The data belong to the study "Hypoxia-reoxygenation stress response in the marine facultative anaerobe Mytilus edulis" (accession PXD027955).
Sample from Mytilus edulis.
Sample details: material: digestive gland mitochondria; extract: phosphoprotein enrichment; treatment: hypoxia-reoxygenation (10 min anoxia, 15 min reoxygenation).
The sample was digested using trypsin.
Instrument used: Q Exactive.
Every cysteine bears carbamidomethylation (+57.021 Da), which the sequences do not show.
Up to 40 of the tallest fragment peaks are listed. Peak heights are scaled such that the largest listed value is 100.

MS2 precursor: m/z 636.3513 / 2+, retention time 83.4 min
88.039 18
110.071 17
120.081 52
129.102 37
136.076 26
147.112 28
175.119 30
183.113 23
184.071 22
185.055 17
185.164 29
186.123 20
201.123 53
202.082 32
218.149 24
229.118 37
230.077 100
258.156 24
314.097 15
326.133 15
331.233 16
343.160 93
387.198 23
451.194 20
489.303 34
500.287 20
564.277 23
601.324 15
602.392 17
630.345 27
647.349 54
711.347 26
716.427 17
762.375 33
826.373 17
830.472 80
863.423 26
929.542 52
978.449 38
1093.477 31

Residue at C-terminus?
Lysine, written K.

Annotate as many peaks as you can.
- y1+ +K, 147.112
- y2+ +A, 218.149
- y3+ +I, 331.233
- y5+ +GT, 489.303
- y6+ +L, 602.392
- y7+ +N, 716.427
- y8+ +N, 830.472
- y9+ +V, 929.542
- b2+ +ND, 230.077
- b3+ +L, 343.160
- y1-H2O+, 129.102
- y2-NH3+, 201.123
- b3-NH3+, 326.133
- a2+, 202.082
- int DL, 229.118
- imm. D, 88.039

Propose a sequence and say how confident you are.
NDLVNNLGTIAK (prob. 99%)

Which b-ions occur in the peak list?
b2 and b3.